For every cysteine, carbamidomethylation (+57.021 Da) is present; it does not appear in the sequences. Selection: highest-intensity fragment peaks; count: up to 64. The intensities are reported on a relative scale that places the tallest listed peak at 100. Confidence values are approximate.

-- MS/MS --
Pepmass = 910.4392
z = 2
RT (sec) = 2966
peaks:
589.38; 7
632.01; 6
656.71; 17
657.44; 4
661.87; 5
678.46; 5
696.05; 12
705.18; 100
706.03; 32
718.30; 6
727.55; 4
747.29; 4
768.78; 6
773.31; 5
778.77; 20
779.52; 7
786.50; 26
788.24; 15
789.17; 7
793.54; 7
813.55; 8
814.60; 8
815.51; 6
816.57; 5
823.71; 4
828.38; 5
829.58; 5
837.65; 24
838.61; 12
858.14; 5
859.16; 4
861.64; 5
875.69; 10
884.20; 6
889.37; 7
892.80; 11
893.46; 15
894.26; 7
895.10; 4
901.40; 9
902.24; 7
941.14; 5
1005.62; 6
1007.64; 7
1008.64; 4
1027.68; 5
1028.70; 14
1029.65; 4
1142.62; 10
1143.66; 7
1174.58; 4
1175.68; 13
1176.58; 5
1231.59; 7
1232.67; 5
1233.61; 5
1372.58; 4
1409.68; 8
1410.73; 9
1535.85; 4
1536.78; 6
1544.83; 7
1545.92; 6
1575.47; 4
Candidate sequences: {"TYFPHFDVSHGSAQVK": "probable", "FHYMVHTSLDVVDEK": "outside chance"}
Mods: none; Cleavages seen: 9 of 15; Measured neutral mass: 1818.864 Da
Fragment ions under the best match: 705.18 [y_13 2+], 837.65 [b_15 2+], 778.77 [y_14 2+], 656.71 [y_12 2+], 788.24 [b_14 2+], 696.05 [y_13-H2O 2+], 901.40 [precursor-H2O 2+], 813.55 [y_8], 589.38 [y_6], 1007.64 [b_8], 793.54 [b_6], 1231.59 [b_10], 1232.67 [b_10 iso1], 1027.68 [y_10], 1174.58 [y_11], 1008.64 [b_8 iso1]

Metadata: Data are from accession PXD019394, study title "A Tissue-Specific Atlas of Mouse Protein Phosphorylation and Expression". The sample material stems from Mus musculus. Protease for the digest: trypsin. The measurements used LTQ Orbitrap as the mass spectrometer and CID for fragmentation. Fragment m/z values are accurate only to about 0.5.